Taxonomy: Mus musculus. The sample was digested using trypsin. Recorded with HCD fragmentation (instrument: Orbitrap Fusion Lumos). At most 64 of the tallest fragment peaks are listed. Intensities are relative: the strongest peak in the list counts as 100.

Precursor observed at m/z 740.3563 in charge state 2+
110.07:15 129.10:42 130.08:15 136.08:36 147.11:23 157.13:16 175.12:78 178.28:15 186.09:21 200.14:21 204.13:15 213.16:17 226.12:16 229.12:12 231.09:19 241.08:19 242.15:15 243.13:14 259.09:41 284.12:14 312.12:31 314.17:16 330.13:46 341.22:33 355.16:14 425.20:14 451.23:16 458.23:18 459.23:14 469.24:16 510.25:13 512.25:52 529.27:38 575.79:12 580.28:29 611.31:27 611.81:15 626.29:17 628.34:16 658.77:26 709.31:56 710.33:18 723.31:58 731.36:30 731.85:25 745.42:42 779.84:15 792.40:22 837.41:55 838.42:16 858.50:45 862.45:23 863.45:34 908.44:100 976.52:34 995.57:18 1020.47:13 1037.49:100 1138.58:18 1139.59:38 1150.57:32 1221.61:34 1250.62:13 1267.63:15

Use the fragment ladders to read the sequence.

Taking the precursor at m/z 740.3563 with its charge of 2+, we get a neutral mass of 1478.698 Da.

The y series goes from the C-terminus, and its starting value is water plus a proton (19.018):
y1 175.12: +156.10 = R
y3 451.23: +276.11 = a gap that could be E + F
y4 580.28: +129.05 = E
y5 709.31: +129.03 = E
y6 837.41: +128.10 = K
y7 908.44: +71.03 = A
y8 1037.49: +129.05 = E
y9 1150.57: +113.08 = L/I
y10 1221.61: +71.04 = A
Going from the last y ion to the whole peptide (MH+): 258.10 = tentatively E + E

b ladder, starting at 1.007 for a proton, read from the N-terminus:
b2 259.09: +258.08 = tentatively E + E
b3 330.13: +71.04 = A

Together the steps give {258.08}ALEAKEE{276.11}R, with each open stretch written as its mass. Leu and Ile weigh the same, so both are written L.

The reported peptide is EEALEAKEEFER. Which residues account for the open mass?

Gap 258.08 -> EE (258.085)
Gap 276.11 -> FE (276.111)
Calculated mass 1478.689 Da; observed 1478.698 Da.

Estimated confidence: very strong
Peak identities: y1 175.12, internal-AK 200.14, a2 231.09, b2-H2O 241.08, internal-LE 243.13, b2 259.09, b3-H2O 312.12, internal-EAL 314.17, b3 330.13, b4-H2O 425.20, y3 451.23, y8-H2O^2 510.25, y9^2 575.79, y4 580.28, y10^2 611.31, y5 709.31, parent-H2O^2 731.36, parent-NH3^2 731.85, y6 837.41, y7 908.44, y8-NH3 1020.47, y8 1037.49, y9 1150.57, y10 1221.61